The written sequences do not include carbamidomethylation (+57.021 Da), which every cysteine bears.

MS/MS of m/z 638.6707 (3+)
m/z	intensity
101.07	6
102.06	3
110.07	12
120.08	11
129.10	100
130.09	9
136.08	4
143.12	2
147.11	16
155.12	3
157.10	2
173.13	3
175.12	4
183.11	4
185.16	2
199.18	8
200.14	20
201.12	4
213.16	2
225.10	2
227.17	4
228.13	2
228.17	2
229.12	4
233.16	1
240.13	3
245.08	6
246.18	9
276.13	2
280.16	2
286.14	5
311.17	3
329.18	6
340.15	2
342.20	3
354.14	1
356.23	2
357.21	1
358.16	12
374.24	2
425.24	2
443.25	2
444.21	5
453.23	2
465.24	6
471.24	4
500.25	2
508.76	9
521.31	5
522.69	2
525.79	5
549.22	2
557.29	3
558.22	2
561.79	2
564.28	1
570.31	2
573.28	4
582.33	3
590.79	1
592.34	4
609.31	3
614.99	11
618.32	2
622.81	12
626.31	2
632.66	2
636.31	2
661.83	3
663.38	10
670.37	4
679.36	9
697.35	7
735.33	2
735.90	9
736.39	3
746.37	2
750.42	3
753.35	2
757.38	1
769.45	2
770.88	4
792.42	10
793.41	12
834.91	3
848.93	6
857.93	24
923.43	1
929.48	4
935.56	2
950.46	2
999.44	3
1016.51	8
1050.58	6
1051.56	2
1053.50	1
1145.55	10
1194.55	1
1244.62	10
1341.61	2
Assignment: AKEDLIVESHEAAFQVK (prob. 99%)
Modifications: none; Calculated mass: 1912.9894 Da; Bond coverage: 16 of 16; Residues whose order the peaks leave open: none
What each peak is: y1 147.11 | y2 246.18 | y3 374.24 | y4 521.31 | y5 592.34 | y6 663.38 | y7 792.42 | y8 929.48 | y8^2 465.24 | y9 1016.51 | y9^2 508.76 | y10 1145.55 | y10^2 573.28 | y11 1244.62 | y11^2 622.81 | y12^2 679.36 | y13^2 735.90 | y14^2 793.41 | y15^2 857.93 | y16^3 614.99 | b2 200.14 | b3 329.18 | b4 444.21 | b5 557.29 | b6 670.37 | b7 769.45 | b10^2 561.79 | b11^2 626.31 | b12^2 661.83 | b13^2 697.35 | b14^2 770.88 | b15^2 834.91 | y1-H2O 129.10 | y1-NH3 130.09 | y2-H2O 228.17 | y3-H2O 356.23 | y3-NH3 357.21 | y9-NH3^2 500.25 | y10-H2O^2 564.28 | y15-H2O^2 848.93 | b2-NH3 183.11 | b3-H2O 311.17 | precursor-H2O^3 632.66 | IV-CO internal 185.16 | LI-CO internal 199.18 | DL-CO internal 201.12 | IV internal 213.16 | SH internal 225.10 | LI internal 227.17 | QV internal 228.13 | DL internal 229.12 | ED internal 245.08 | FQ internal 276.13 | EDL-H2O internal 340.15 | DLI internal 342.20 | ESH internal 354.14 | EDL internal 358.16 | EDLI internal 471.24 | Q immonium 101.07 | E immonium 102.06 | H immonium 110.07 | F immonium 120.08

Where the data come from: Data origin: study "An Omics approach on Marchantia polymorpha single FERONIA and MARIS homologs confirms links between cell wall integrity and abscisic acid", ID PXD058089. Source organism: Marchantia polymorpha. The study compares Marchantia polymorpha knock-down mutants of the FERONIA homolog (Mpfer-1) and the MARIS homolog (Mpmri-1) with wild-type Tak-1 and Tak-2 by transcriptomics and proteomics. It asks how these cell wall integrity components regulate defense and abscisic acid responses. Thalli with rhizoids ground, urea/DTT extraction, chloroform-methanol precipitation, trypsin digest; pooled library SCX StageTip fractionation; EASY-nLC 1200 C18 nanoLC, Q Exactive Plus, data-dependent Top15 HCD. Recorded for this sample: run type: fraction series; material: thallus with rhizoids; pooled conditions: Tak-1, Tak-2, Mpfer-1, Mpmri-1; extract: strong cation exchange fractionation; fraction: SCX fraction 8. The sample was digested using trypsin. Instrument: Q Exactive Plus; fragmentation: HCD.